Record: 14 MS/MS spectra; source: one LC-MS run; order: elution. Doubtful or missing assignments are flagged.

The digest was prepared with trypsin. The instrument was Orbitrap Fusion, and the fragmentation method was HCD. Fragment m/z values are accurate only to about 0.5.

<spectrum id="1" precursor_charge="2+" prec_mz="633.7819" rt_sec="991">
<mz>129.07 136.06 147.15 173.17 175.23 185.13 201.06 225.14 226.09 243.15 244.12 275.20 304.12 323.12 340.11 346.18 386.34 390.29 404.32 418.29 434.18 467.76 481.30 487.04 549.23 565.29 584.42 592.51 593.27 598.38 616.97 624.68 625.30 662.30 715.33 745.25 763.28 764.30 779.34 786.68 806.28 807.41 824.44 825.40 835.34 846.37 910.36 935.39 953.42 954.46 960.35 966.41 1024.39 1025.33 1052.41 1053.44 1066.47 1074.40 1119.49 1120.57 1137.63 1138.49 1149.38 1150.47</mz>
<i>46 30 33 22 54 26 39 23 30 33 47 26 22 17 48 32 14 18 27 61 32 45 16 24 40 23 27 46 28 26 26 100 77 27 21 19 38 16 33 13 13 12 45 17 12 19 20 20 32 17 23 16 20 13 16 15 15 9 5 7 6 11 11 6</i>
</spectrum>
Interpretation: QNNM[Oxidation]TLDQMR
ID confidence: almost certain
Alternatives: -
Calculated mass: 1265.5493 Da
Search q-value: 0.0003
Fragment annotation:
175.23 y(1)
225.14 b(2)-H2O
226.09 b(2)-NH3
243.15 b(2)
340.11 b(3)-NH3
434.18 y(3)
549.23 y(4)
624.68 p-H2O^2+
662.30 y(5)
763.28 y(6)
764.30 y(6) iso1
910.36 y(7)
1024.39 y(8)
1025.33 y(8) iso1
1074.40 b(9)-H2O
1120.57 y(9)-H2O
1138.49 y(9)

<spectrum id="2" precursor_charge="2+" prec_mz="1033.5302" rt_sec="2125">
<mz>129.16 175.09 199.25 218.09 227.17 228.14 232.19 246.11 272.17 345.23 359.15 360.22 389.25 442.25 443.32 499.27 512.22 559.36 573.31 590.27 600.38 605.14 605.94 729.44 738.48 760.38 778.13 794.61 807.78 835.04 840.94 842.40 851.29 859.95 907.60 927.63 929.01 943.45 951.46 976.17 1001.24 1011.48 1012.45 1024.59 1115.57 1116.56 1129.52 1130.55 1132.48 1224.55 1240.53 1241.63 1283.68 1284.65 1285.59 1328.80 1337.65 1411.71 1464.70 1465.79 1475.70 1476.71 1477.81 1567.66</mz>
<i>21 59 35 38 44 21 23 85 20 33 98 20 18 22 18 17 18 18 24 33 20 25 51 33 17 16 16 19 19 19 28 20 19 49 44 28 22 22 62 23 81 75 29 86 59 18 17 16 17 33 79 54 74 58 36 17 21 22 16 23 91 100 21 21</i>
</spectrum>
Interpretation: VAATRTEIGTDVNYGEITR
ID confidence: highly likely
Alternatives: -
Calculated mass: 2065.0440 Da
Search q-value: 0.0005
Fragment annotation:
175.09 y(1)
389.25 y(3)
499.27 b(5)
600.38 b(6)
729.44 b(7)
738.48 y(6)
842.40 b(8)
951.46 y(8)
1024.59 p-H2O^2+
1115.57 b(11)
1116.56 b(11) iso1
1224.55 y(11)
1328.80 b(13)
1337.65 y(12)
1567.66 y(14)

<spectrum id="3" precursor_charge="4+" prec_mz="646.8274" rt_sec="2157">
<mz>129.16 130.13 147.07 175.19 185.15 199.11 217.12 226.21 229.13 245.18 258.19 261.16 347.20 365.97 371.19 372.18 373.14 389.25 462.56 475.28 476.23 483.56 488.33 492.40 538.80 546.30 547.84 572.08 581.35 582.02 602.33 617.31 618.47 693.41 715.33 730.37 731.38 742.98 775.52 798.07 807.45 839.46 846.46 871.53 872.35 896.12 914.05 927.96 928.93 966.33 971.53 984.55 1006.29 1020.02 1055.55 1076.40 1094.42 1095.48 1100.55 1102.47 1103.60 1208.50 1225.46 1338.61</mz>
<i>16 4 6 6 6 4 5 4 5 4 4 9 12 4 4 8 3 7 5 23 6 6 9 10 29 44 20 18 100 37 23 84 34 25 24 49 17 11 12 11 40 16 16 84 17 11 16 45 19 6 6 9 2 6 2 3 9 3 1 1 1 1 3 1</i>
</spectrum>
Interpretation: TM[Oxidation]QRDDVTREHVEQILAAQATR
ID confidence: highly likely
Alternatives: -
Calculated mass: 2583.2823 Da
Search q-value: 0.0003
Fragment annotation:
175.19 y(1)
258.19 y(2)-H2O
347.20 y(3)
365.97 y(7)^2+
462.56 b(11)^3+
475.28 y(4)
476.23 y(4) iso1
538.80 b(13)^3+
546.30 y(5)
581.35 b(14)^3+
602.33 y(16)-H2O^3+ or y(16)-NH3^3+
617.31 y(6)
618.47 y(6) iso1
693.41 b(11)^2+
730.37 y(7)
731.38 y(7) iso1
742.98 b(12)^2+
807.45 b(13)^2+
871.53 b(14)^2+
927.96 b(15)^2+
971.53 y(9)
984.55 b(16)^2+
1020.02 b(17)^2+
1100.55 y(10)

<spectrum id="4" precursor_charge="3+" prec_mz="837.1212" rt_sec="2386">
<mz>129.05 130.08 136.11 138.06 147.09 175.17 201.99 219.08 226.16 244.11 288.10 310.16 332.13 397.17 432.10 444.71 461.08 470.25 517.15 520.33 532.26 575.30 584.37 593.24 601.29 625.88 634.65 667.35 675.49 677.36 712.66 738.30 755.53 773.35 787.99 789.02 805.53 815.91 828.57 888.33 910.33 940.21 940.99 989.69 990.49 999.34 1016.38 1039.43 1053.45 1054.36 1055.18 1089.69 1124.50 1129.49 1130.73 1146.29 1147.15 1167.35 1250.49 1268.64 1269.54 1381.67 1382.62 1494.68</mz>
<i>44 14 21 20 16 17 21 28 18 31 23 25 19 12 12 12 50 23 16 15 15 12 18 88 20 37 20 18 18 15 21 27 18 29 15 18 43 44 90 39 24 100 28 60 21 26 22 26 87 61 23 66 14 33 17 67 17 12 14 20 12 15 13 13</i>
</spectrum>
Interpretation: AM[Oxidation]LAEVGLVGKAPGRYNLHLGGNR
ID confidence: highly likely
Alternatives: -
Calculated mass: 2508.3383 Da
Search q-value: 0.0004
Fragment annotation:
136.11 imm Y
175.17 y(1)
219.08 b(2)
332.13 b(3)
532.26 b(5)
677.36 y(12)^2+
805.53 y(15)^2+
815.91 b(16)^2+
940.21 y(18)^2+
989.69 y(19)^2+
1089.69 y(21)^2+
1146.29 y(22)^2+

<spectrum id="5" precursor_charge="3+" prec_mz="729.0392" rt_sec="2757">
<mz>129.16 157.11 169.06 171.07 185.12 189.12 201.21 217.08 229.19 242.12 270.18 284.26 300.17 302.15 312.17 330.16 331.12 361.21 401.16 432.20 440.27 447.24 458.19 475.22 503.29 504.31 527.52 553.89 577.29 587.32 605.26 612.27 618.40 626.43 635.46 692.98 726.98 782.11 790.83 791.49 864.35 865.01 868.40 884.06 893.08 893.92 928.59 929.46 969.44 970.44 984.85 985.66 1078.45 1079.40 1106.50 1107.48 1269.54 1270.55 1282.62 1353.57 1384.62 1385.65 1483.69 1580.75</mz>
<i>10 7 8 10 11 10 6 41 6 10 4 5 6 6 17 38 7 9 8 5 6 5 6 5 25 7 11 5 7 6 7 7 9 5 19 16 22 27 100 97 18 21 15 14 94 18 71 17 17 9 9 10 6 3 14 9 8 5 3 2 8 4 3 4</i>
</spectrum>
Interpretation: TDLAGFPVDYHTHLDSLRK
ID confidence: almost certain
Alternatives: -
Calculated mass: 2184.0964 Da
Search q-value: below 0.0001
Fragment annotation:
189.12 a(2)
217.08 b(2)
302.15 a(3)
312.17 b(3)-H2O
330.16 b(3)
401.16 b(4)
440.27 b(5)-H2O
458.19 b(5)
503.29 y(4)
504.31 y(4) iso1
527.52 y(13)^3+
553.89 y(9)^2+
577.29 a(6)
587.32 b(6)-H2O
605.26 b(6)
618.40 y(5)
626.43 y(10)-H2O^2+
635.46 y(10)^2+
692.98 y(11)^2+
790.83 y(13)^2+
864.35 y(14)^2+
868.40 y(7)
884.06 y(15)-H2O^2+
893.08 y(15)^2+
928.59 y(16)^2+
969.44 y(8)
970.44 y(8) iso1
984.85 y(17)^2+
1106.50 y(9)
1107.48 y(9) iso1
1269.54 y(10)
1270.55 y(10) iso1
1384.62 y(11)
1385.65 y(11) iso1
1483.69 y(12)
1580.75 y(13)

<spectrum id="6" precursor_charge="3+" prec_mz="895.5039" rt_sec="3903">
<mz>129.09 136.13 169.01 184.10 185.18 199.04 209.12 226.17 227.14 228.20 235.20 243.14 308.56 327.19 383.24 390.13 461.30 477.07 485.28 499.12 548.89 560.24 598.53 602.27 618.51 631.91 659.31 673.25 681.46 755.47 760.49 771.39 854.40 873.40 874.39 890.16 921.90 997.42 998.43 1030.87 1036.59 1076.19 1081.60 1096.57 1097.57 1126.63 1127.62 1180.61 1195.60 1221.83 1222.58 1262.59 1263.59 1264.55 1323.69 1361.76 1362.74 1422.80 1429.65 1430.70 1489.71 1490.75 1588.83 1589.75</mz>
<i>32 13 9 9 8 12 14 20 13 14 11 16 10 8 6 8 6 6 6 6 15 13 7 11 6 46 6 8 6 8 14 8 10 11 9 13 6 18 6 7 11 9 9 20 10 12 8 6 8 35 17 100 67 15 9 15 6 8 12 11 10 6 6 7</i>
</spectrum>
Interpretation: NKPATLSTGLVIQVPEYLSAGEKIR
ID confidence: highly likely
Alternatives: -
Calculated mass: 2683.4909 Da
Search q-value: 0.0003
Fragment annotation:
136.13 imm Y
226.17 b(2)-NH3
243.14 b(2)
383.24 a(4)
598.53 b(12)^2+
602.27 y(5)
631.91 y(11)^2+
673.25 y(6)
681.46 y(12)^2+
760.49 y(7) or b(15)^2+
873.40 y(8)
1030.87 y(19)^2+
1036.59 y(9)
1195.60 b(12)
1221.83 y(23)^2+
1262.59 y(11)
1263.59 y(11) iso1
1323.69 b(13)
1361.76 y(12)
1362.74 y(12) iso1
1422.80 b(14)
1489.71 y(13)
1490.75 y(13) iso1

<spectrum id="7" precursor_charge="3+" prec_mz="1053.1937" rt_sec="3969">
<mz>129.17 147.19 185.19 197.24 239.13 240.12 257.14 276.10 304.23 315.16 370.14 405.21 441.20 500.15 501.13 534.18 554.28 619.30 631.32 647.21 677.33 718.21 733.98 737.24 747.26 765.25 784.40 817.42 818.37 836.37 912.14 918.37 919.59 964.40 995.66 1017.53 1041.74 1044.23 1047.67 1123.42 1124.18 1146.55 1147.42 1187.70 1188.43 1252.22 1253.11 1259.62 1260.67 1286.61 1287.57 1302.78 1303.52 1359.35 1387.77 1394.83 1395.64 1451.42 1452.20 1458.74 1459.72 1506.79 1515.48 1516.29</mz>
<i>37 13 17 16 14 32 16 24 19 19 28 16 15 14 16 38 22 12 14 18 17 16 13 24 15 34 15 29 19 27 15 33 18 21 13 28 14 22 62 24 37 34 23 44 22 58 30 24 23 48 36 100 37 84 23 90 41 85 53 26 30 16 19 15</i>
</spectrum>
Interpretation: KQIALTEQGAQWLEENREQVEMIEER
ID confidence: highly likely
Alternatives: -
Calculated mass: 3156.5510 Da
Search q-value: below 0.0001
Fragment annotation:
129.17 b(2)^2+
239.13 b(2)-H2O
240.12 b(2)-NH3
257.14 b(2)
304.23 y(2)
370.14 b(3)
441.20 b(4)
554.28 b(5)
677.33 y(5)
784.40 b(7)
995.66 y(15)^2+
1123.42 y(18)^2+
1187.70 y(19)^2+
1252.22 y(20)^2+
1302.78 y(21)^2+
1359.35 y(22)^2+
1394.83 y(23)^2+
1451.42 y(24)^2+
1515.48 y(25)^2+

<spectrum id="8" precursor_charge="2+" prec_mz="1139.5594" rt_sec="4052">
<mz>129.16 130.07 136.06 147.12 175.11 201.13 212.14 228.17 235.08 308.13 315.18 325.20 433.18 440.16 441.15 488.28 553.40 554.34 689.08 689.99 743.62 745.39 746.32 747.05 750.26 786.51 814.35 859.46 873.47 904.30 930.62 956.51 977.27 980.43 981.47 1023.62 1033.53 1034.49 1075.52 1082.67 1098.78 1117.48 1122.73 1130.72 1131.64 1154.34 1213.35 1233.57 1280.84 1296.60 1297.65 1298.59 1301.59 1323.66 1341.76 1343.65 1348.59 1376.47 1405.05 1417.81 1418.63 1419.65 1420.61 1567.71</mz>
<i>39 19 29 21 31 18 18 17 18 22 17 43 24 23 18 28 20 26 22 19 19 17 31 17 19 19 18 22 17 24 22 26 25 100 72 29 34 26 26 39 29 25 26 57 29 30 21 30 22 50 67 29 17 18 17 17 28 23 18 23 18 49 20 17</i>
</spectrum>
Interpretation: NPLYEEIADVTIRTDDQSAK
ID confidence: almost certain
Alternatives: -
Calculated mass: 2277.1125 Da
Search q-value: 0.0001
Fragment annotation:
129.16 y(1)-H2O
136.06 imm Y
147.12 y(1)
201.13 y(2)-NH3
212.14 b(2)
308.13 b(3)-NH3
325.20 b(3)
433.18 y(4)
488.28 b(4)
746.32 b(6)
859.46 b(7)
1033.53 y(9)
1034.49 y(9) iso1
1082.67 y(19)^2+
1130.72 p-H2O^2+
1233.57 y(11)
1348.59 y(12)
1419.65 y(13)
1420.61 y(13) iso1

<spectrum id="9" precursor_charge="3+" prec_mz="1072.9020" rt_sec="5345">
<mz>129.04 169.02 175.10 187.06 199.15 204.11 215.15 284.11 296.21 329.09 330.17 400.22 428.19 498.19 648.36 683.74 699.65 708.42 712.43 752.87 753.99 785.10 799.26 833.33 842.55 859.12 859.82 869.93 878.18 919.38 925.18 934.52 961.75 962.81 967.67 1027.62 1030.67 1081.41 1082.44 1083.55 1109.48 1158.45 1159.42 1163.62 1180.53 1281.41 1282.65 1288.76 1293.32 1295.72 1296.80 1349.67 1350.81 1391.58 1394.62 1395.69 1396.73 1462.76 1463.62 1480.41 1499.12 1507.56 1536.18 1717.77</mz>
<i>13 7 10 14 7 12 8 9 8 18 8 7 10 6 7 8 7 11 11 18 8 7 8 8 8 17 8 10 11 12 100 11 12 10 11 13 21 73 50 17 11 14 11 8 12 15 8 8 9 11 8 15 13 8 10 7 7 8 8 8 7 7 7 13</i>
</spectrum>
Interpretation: TIDDPRFSIIHGPFSALGEYVAERDLIGK
ID confidence: highly likely
Alternatives: -
Calculated mass: 3215.6615 Da
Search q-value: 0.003
Fragment annotation:
129.04 y(1)-H2O
187.06 a(2) or y(2)-NH3
204.11 y(2)
215.15 b(2)
648.36 b(11)^2+
799.26 b(14)^2+
842.55 b(15)^2+
878.18 b(16)^2+
925.18 y(25)^3+
934.52 b(17)^2+
961.75 y(18)^2+
967.67 b(26)^3+
1027.62 b(19)^2+ or b(9)-H2O
1109.48 b(20)^2+
1158.45 b(10) or b(21)^2+
1163.62 y(10)
1295.72 b(11)
1296.80 b(11) iso1
1349.67 y(12)
1350.81 y(12) iso1
1394.62 b(25)^2+
1462.76 y(13)
1463.62 y(13) iso1
1507.56 b(27)^2+
1536.18 b(28)^2+

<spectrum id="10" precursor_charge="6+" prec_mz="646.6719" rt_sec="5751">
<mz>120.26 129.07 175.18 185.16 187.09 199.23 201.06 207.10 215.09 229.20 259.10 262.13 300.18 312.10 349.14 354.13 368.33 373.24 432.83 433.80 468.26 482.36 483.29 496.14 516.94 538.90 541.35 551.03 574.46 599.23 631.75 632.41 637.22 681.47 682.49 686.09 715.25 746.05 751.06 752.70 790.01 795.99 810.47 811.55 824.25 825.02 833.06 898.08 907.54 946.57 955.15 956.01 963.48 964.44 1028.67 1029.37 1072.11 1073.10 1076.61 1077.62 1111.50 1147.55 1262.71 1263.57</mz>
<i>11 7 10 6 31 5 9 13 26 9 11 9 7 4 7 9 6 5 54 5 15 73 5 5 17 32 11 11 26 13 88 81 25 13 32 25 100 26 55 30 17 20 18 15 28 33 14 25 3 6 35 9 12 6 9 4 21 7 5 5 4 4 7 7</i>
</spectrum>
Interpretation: SGLRHAIEVLADVEEISFNFFHSEDVVRHPVVAR
ID confidence: almost certain
Alternatives: -
Calculated mass: 3873.9915 Da
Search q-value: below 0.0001
Fragment annotation:
120.26 imm F
175.18 y(1)
229.20 y(2)-NH3
368.33 b(7)^2+
432.83 b(8)^2+
482.36 b(9)^2+
516.94 y(9)^2+
538.90 b(10)^2+
541.35 y(5)
574.46 b(11)^2+ or y(10)^2+
631.75 b(12)^2+
681.47 b(13)^2+
682.49 y(12)^2+
686.09 y(17)^3+
715.25 y(18)^3+
746.05 b(14)^2+
751.06 y(13)^2+
795.99 y(20)^3+
810.47 b(15)^2+
898.08 y(15)^2+
946.57 b(9)-NH3
955.15 y(16)^2+
963.48 b(9)
964.44 b(9) iso1
1028.67 y(17)^2+
1072.11 y(18)^2+
1076.61 b(10)
1262.71 b(12)
1263.57 y(33)^3+

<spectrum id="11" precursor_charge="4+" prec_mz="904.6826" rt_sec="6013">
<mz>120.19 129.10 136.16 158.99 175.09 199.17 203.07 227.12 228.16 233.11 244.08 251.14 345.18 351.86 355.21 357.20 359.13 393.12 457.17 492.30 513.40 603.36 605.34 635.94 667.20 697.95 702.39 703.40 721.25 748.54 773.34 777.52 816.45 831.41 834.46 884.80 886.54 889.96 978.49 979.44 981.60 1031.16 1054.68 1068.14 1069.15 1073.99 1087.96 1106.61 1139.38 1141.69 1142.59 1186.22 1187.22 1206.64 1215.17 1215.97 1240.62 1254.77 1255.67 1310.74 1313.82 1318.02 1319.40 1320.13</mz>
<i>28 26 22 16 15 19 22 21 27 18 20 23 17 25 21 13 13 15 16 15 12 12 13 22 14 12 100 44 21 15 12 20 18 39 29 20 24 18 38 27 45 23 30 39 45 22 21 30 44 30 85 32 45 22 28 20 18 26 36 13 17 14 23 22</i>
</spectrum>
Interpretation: FMELAFQHM[Oxidation]ADTADRLNEFPEQFEPLFGLR
ID confidence: about even
Alternatives: FM[Oxidation]ELAFQHMADTADRLNEFPEQFEPLFGLR [about even]
Too few site-determining ions to place the modification firmly.
Fragment annotation, assuming the first:
120.19 imm F
175.09 y(1)
251.14 a(2)
345.18 y(3)
351.86 y(6)^2+
492.30 y(4)
605.34 y(5)
702.39 y(6)
703.40 y(6) iso1
831.41 y(7)
978.49 y(8)
979.44 y(8) iso1
1069.15 b(18)^2+
1106.61 y(9)
1142.59 b(19)^2+
1255.67 b(21)^2+
1310.74 b(22)-H2O^2+
1319.40 b(22)^2+ or b(11)-H2O

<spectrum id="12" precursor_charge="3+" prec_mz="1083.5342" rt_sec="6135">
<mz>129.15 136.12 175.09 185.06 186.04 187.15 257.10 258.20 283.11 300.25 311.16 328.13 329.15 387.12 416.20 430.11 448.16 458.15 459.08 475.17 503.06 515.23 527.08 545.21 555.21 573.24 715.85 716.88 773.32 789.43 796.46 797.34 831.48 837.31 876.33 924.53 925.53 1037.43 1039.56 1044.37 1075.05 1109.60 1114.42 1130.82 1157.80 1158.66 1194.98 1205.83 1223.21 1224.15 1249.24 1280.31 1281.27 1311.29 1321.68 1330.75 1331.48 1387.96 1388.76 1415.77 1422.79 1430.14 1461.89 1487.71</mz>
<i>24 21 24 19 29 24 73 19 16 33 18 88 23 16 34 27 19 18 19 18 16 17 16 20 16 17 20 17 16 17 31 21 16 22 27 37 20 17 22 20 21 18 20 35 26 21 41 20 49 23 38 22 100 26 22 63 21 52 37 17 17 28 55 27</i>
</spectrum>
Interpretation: AANAFDVDGETAAMLVSVAM[Oxidation]NDDQPIAVLKR
ID confidence: highly likely
Alternatives: AANAFDVDGETAAM[Oxidation]LVSVAMNDDQPIAVLKR [less likely]
Too few site-determining ions to place the modification firmly.
Calculated mass: 3247.5853 Da
Fragment annotation, assuming the first:
129.15 b(3)^2+
175.09 y(1)
257.10 b(3)
311.16 b(4)-NH3
328.13 b(4)
416.20 y(3)
458.15 b(5)-NH3
475.17 b(5)
515.23 y(4)
796.46 y(7)
837.31 y(15)^2+
924.53 y(8)
925.53 y(8) iso1
1039.56 y(9)
1044.37 y(19)^2+
1194.98 y(22)^2+
1223.21 y(23)^2+
1387.96 y(26)^2+
1415.77 y(12)
1487.71 y(28)-H2O^2+

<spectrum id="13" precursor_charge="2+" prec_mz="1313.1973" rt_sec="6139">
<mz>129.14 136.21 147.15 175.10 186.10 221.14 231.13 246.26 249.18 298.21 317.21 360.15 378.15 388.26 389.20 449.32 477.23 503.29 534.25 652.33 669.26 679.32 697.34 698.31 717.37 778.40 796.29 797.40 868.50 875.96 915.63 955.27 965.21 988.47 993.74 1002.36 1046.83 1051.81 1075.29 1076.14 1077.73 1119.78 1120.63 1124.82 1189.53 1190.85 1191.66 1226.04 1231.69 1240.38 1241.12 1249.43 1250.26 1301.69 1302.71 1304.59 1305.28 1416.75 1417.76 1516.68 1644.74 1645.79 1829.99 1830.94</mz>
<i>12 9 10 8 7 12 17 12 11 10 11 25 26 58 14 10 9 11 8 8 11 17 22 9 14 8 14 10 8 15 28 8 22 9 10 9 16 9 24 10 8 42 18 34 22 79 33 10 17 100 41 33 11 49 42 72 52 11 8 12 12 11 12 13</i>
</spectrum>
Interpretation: FTEVGYVGKEVDSIIRDLTDAAVK
ID confidence: almost certain
Alternatives: -
Calculated mass: 2624.3697 Da
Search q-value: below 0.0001
Fragment annotation:
129.14 y(1)-H2O
136.21 imm Y
147.15 y(1)
221.14 a(2)
231.13 b(2)-H2O
246.26 y(2)
249.18 b(2)
317.21 y(3)
360.15 b(3)-H2O
378.15 b(3)
388.26 y(4)
389.20 y(4) iso1
449.32 a(4)
477.23 b(4)
503.29 y(5)
534.25 b(5)
669.26 a(6)
679.32 b(6)-H2O
697.34 b(6)
698.31 b(6) iso1
717.37 y(7)
778.40 b(7)-H2O
796.29 b(7)
915.63 y(17)^2+
955.27 b(17)^2+
965.21 y(18)^2+
988.47 y(9)
1046.83 y(19)^2+
1075.29 y(20)^2+
1119.78 b(20)^2+
1124.82 y(21)^2+
1190.85 b(22)^2+
1301.69 y(12)
1302.71 y(12) iso1
1304.59 p-H2O^2+
1416.75 y(13)
1417.76 y(13) iso1
1644.74 y(15)
1645.79 y(15) iso1
1829.99 y(17)
1830.94 y(17) iso1

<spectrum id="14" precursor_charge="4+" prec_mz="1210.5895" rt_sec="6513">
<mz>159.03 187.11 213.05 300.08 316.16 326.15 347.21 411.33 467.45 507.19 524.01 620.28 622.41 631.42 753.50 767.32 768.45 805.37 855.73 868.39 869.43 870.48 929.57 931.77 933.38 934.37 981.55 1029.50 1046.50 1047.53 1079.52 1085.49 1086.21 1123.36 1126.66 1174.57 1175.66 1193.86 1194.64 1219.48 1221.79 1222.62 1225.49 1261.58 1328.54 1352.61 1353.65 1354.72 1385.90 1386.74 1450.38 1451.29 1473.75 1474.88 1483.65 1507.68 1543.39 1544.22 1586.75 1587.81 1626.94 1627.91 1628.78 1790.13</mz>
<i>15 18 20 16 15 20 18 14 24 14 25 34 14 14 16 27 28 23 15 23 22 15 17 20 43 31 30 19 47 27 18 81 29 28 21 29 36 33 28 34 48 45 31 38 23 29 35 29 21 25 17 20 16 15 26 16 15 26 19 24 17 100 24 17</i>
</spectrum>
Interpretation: HLQQLGQQIQSPDLPAWEDNVGEWIEEMKEEWRHDVEVLK
ID confidence: highly likely
Alternatives: -
Calculated mass: 4838.3399 Da
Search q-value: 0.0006
Fragment annotation:
159.03 imm W
467.45 b(8)^2+
507.19 b(4)
524.01 b(9)^2+
620.28 b(5)
631.42 b(11)^2+
805.37 b(7)
933.38 b(8)
934.37 b(8) iso1
1029.50 b(9)-NH3
1046.50 b(9)
1047.53 b(9) iso1
1085.49 y(26)^3+
1174.57 b(10)
1193.86 y(29)^3+
1221.79 y(19)^2+
1261.58 b(11)
1328.54 y(21)^2+ or b(33)-H2O^3+
1385.90 y(22)^2+ or b(24)^2+
1450.38 y(23)^2+
1473.75 b(13)
1474.88 b(13) iso1
1543.39 y(24)^2+
1586.75 b(14)
1790.13 y(29)^2+